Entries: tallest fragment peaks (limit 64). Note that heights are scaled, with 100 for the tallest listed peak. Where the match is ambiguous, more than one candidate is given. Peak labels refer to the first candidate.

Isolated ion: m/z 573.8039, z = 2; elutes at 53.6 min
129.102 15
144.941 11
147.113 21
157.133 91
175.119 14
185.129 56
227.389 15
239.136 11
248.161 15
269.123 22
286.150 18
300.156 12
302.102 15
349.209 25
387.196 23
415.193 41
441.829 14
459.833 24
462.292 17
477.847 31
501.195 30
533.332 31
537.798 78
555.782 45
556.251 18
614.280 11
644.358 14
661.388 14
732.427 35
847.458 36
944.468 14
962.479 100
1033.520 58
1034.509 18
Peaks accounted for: 147.113 (y1 +K), 248.161 (y2 +T), 349.209 (y3 +T), 462.292 (y4 +L), 533.332 (y5 +A), 661.388 (y6 +Q), 732.427 (y7 +A), 847.458 (y8 +D), 962.479 (y9 +D), 1033.520 (y10 +A), 185.129 (b2 +LA), 300.156 (b3 +D), 614.280 (b6 +DAQ), 129.102 (y1-H2O), 644.358 (y6-NH3), 944.468 (y9-H2O), 157.133 (a2)
Suggested sequence: LADDAQALTTK (confidence 99%)
Mods: none | Calculated monoisotopic mass: 1145.5928 Da | Precursor mass error: +0.4 ppm | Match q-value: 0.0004 | Organism: Streptococcus pneumoniae | Observed mass: 1145.593 Da | Order taken from the database: none

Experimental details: Taxon: Streptococcus pneumoniae D39. Experimental condition: strain: D39; material: cell lysate; medium: C+Y medium; time: exponential phase (OD600 0.2); extract: GFP-Trap pull-down. Proteolysis: trypsin. Acquisition instrument: Orbitrap Exploris 480.